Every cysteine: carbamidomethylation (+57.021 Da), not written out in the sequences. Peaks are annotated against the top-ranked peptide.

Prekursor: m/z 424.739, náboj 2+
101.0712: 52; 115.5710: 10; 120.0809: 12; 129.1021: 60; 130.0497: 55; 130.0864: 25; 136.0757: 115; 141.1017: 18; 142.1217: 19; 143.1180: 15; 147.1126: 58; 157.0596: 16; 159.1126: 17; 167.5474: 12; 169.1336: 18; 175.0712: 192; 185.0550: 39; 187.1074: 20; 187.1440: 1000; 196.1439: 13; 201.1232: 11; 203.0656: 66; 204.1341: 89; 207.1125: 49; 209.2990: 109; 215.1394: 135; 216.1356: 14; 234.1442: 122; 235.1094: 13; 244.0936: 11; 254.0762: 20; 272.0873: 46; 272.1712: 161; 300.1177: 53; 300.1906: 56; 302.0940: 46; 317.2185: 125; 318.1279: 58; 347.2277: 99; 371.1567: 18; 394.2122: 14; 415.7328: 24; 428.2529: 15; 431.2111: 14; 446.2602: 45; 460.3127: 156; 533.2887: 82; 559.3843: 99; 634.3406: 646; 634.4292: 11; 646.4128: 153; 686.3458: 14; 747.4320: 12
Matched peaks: 187.1440 -> a2 | 634.3406 -> y6 | 215.1394 -> b2 | 317.2185 -> y3 | 204.1341 -> y2 | 533.2887 -> y5 | 129.1021 -> y1-H2O | 147.1126 -> y1 | 318.1279 -> internal TSE | 300.1906 -> y3-NH3 | 300.1177 -> internal TSE-H2O | 446.2602 -> y4 | 130.0864 -> y1-NH3 | 415.7328 -> parent-H2O²⁺ | 187.1074 -> y2-NH3 | 428.2529 -> y4-H2O | 431.2111 -> internal ITSE
Matches:
- TITSELGK (prob. 99%)
PTMs: none
Molecular formula: C36H65N9O14
Calculated mass: 847.4651 Da
Taxon: Liquorilactobacillus hordei
Precursor neutral mass: 847.463 Da
Residues whose order the peaks leave open: T1-I2

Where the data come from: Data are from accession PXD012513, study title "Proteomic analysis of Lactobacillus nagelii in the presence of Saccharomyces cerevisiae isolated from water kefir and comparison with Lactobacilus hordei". Sample details: organism: Liquorilactobacillus hordei; strain: TMW 1.1822; material: whole culture cells; treatment: none (single culture); time: 10 hour; medium: water kefir medium. The protein sample was treated with trypsin for digestion. Peptides were fragmented with HCD and the spectra were recorded on Q Exactive HF.